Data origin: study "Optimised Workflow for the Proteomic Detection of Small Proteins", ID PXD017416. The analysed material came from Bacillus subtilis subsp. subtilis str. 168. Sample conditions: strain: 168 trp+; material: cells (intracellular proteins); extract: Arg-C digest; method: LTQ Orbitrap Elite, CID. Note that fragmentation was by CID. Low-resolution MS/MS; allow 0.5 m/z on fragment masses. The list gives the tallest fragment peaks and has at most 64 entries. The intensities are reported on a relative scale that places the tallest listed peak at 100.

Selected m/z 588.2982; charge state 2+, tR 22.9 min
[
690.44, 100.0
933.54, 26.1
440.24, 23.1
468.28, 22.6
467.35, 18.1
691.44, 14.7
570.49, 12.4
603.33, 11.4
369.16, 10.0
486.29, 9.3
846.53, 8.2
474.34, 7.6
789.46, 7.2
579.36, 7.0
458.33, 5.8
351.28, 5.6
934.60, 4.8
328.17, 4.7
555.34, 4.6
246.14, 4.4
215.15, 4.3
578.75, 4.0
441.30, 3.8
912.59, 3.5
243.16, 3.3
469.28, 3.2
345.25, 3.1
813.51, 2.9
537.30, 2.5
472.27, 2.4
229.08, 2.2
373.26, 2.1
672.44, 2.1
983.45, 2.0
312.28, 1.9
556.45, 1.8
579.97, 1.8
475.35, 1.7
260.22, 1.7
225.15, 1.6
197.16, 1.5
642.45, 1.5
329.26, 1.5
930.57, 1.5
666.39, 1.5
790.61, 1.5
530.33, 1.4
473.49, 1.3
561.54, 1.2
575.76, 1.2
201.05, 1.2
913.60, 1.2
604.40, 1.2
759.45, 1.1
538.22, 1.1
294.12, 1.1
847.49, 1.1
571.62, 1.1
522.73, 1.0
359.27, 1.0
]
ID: EISGVSEEVAR, 0.99
Mass error: -1.0 ppm; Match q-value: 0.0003; From protein: Large ribosomal subunit protein uL16 (rplP, P14577); Protein positions: 105-115; Termini: one end was not made by the enzyme; Order not fixed by the main ion series: E1-I2, A10-R11
Peak labels: 690.44 = y6, 933.54 = y9, 468.28 = b5-H2O, 467.35 = y9++, 691.44 = y6 isotope, 603.33 = y5, 369.16 = b4-H2O, 486.29 = b5, 846.53 = y8, 474.34 = y4, 789.46 = y7, 579.36 = parent-H2O++, 934.60 = y9 isotope, 328.17 = y3-NH3, 555.34 = b6-H2O, 246.14 = y2, 215.15 = a2, 912.59 = b9-H2O, 243.16 = b2, 345.25 = y3, 813.51 = b8-H2O, 229.08 = y2-NH3, 672.44 = y6-H2O, 556.45 = b6-H2O isotope, 475.35 = y4 isotope, 790.61 = y7 isotope, 913.60 = b9-H2O isotope, 604.40 = y5 isotope, 847.49 = y8 isotope